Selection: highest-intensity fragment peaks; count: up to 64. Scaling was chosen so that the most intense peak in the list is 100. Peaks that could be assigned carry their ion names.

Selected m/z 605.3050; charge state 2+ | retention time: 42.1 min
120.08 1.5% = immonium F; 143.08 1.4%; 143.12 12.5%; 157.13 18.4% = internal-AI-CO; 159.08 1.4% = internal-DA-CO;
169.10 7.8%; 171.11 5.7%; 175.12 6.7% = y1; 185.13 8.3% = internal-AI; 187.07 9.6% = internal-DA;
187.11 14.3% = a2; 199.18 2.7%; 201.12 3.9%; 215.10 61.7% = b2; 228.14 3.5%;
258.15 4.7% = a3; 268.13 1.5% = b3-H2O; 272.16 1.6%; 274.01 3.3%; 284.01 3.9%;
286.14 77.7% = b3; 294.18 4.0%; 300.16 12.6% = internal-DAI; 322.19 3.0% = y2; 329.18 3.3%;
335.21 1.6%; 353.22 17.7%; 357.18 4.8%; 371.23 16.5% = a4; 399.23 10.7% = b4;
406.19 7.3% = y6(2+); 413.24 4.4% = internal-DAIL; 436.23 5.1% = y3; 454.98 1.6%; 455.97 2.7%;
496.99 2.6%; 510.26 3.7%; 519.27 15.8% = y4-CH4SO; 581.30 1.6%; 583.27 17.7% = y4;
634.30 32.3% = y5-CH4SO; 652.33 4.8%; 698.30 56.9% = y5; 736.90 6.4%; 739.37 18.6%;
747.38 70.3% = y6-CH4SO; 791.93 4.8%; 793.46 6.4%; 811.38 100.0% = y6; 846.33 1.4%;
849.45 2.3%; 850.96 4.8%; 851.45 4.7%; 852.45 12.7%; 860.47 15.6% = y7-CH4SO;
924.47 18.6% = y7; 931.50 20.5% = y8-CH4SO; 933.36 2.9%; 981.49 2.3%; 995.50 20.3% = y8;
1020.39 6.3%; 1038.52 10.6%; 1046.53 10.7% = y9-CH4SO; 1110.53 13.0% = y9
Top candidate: VDAILDM(ox)NFR
ID confidence: 0.99
Runners-up: none close
PTMs: oxidation on M7 | Chemical formula: C52H84N14O17S | Precursor mass error: +7.8 ppm | Matched intensity: 79% | Species: Homo sapiens | Stretches of unproven order: none
Another precursor seems to contribute: GLGEISAASEFK, 2+, precursor 604.82. Ions: 171.11 is b2 | 228.14 is b3 | 294.18 is y2 | 357.18 is b4 | 510.26 is y4 | 581.30 is y5 | 652.33 is y6 | 739.37 is y7 | 852.45 is y8 | 981.49 is y9

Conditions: The sample under study is from Homo sapiens. Protease: trypsin. The technique used to fragment the peptides was HCD.